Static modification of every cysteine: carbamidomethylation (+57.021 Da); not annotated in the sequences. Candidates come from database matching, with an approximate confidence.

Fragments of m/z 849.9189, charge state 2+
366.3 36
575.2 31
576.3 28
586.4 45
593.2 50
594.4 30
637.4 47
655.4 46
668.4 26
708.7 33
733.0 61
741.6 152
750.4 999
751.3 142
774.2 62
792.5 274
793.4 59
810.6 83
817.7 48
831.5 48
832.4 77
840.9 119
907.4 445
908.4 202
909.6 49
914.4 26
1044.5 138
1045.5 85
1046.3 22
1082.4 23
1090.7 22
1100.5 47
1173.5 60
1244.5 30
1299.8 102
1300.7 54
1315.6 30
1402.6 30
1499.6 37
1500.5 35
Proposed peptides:
  AKPSAAEHPSHGEGPAR, almost certain, 99%
Modified residues: none; Formula: C71H111N25O24; Monoisotopic mass: 1697.8234 Da; Share of listed intensity explained: 78%; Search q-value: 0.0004; Species: Homo sapiens
What each peak is:
* 366.3 = b4-H2O
* 586.4 = y6
* 637.4 = b7-H2O
* 655.4 = b7
* 741.6 = y15-H2O++
* 750.4 = y15++
* 792.5 = b8
* 810.6 = y8
* 840.9 = prec-H2O++
* 907.4 = y9
* 908.4 = y9 iso1
* 1044.5 = y10
* 1045.5 = y10 iso1
* 1173.5 = y11
* 1244.5 = y12
* 1299.8 = b13
* 1300.7 = b13 iso1
* 1315.6 = y13
* 1402.6 = y14
* 1499.6 = y15
* 1500.5 = y15 iso1

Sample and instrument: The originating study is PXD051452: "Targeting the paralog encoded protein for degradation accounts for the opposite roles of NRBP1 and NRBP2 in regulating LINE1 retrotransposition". The sample material stems from Homo sapiens. The sample: strain: MCF-7; material: cells; extract: immunoprecipitate, in-gel trypsin digest. Digestion protease: trypsin. Low-resolution MS/MS; allow 0.5 m/z on fragment masses.